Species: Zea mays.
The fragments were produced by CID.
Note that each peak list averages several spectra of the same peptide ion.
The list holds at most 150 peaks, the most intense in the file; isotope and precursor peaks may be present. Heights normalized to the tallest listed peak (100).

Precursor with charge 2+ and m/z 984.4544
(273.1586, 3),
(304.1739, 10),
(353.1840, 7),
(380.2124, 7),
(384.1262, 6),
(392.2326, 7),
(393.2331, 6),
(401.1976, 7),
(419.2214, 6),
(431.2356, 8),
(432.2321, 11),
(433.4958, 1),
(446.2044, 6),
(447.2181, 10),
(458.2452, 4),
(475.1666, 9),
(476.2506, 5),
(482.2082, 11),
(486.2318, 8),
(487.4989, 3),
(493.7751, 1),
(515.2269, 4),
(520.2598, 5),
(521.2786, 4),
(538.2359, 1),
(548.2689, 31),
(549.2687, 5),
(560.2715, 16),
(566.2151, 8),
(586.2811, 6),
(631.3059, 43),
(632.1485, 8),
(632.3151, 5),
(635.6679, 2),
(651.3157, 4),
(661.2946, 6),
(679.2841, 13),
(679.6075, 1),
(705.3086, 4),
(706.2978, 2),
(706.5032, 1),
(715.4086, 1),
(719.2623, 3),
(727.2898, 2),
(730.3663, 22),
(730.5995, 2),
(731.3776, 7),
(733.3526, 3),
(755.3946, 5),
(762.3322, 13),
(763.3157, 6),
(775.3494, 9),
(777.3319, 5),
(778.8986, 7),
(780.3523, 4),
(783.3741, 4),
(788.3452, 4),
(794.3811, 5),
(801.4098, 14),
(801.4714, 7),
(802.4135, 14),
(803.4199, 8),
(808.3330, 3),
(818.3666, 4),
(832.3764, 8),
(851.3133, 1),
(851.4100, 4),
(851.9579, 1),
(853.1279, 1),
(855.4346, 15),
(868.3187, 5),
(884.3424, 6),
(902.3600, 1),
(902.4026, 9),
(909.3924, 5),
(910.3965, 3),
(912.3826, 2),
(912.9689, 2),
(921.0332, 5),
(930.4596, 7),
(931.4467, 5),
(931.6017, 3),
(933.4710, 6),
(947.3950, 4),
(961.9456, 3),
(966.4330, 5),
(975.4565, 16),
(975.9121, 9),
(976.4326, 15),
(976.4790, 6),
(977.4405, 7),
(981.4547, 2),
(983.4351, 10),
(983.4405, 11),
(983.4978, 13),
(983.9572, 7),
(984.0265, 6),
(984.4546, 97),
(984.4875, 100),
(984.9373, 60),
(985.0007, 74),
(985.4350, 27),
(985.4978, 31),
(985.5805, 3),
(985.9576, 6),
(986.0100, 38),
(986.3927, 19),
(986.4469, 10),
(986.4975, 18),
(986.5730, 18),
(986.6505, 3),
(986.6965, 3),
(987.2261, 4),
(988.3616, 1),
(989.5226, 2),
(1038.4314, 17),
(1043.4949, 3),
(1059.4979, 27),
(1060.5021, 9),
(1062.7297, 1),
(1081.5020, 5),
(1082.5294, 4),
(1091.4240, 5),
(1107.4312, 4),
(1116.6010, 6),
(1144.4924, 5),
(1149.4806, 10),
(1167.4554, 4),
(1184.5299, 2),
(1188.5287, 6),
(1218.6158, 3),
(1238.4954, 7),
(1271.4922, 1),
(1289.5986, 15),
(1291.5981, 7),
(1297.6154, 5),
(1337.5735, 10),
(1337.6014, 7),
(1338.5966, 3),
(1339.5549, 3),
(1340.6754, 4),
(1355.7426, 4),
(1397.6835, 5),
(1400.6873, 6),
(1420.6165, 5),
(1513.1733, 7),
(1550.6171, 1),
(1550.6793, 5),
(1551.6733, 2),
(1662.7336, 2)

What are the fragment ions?
431.24 -> y(3) +QQR | 560.27 -> y(4) +E | 631.31 -> y(5) +A | 730.37 -> y(6) +V | 801.41 -> y(7) +A | 930.46 -> y(8) +E | 1059.50 -> y(9) +E | 1188.53 -> y(10) +E | 1289.60 -> y(11) +T | 1420.62 -> y(12) +M | 775.35 -> y(13)^2 +E | 1662.73 -> y(14) +I | 419.22 -> b(4) | 548.27 -> b(5) +E | 679.28 -> b(6) +M | 780.35 -> b(7) +T | 909.39 -> b(8) +E | 1038.43 -> b(9) +E | 1167.46 -> b(10) +E | 1238.50 -> b(11) +A | 1337.60 -> b(12) +V | 902.40 -> y(16)-NH3^2 | 661.29 -> b(6)-H2O | 762.33 -> b(7)-H2O | 1149.48 -> b(10)-H2O | 651.32 -> a(6) | 975.46 -> precursor-H2O^2 | 975.91 -> precursor-NH3^2 | 984.45 -> precursor^2 | 401.20 -> TGIE internal | 549.27 -> b(5)+i | 632.32 -> y(5)+i | 731.38 -> y(6)+i | 802.41 -> y(7)+i | 803.42 -> y(7)+2i | 910.40 -> b(8)+i | 1060.50 -> y(9)+i | 1338.60 -> b(12)+i

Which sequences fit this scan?
  FTGIEMTEEEAVAEQQR	99%

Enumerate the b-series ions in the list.
b4, b5, b6, b7, b8, b9, b10, b11 and b12.